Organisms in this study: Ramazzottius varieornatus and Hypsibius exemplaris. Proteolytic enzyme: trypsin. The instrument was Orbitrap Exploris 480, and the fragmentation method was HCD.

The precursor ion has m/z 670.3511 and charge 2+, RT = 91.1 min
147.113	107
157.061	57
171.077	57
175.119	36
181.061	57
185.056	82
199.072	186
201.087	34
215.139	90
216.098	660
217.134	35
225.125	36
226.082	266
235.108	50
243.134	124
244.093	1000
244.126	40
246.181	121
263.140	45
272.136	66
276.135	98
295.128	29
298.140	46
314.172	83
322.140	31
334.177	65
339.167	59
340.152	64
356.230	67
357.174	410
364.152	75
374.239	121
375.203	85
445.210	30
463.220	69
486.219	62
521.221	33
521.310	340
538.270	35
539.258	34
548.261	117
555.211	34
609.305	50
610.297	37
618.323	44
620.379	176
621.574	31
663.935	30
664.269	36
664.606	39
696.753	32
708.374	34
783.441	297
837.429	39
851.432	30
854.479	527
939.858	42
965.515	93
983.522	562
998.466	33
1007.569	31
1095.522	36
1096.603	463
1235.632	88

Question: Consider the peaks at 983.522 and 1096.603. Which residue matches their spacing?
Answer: Peak-to-peak difference 113.081; matches leucine or isoleucine (L/I), residue mass 113.084.

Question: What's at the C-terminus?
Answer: Lysine (K).

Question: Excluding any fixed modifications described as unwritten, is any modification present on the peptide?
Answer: Nope.

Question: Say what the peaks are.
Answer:
147.113 y1 +K
246.181 y2 +V
374.239 y3 +Q
521.310 y4 +F
620.379 y5 +V
783.441 y6 +Y
854.479 y7 +A
983.522 y8 +E
1096.603 y9 +L
244.093 b2 +NE
357.174 b3 +L
486.219 b4 +E
356.230 y3-18
965.515 y8-18
226.082 b2-18
339.167 b3-18
340.152 b3-17
216.098 a2
201.087 internal EA
215.139 internal EL-28
225.125 internal EL-18
235.108 internal AY
243.134 internal EL
263.140 internal YV
276.135 internal FQ
314.172 internal LEA
334.177 internal AYV
364.152 internal EAY
375.203 internal VFQ
463.220 internal EAYV
538.270 internal YVFQ

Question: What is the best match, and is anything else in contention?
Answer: NELEAYVFQVK
Estimated confidence: secure, 99%

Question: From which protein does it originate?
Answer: HSP70-11 (RvY_12682-1, A0A1D1VMB6, Ramazzottius varieornatus), residues 540 to 550.

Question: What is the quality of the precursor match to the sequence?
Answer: Calculation gives m/z 670.3483, hence an error of +4.2 ppm.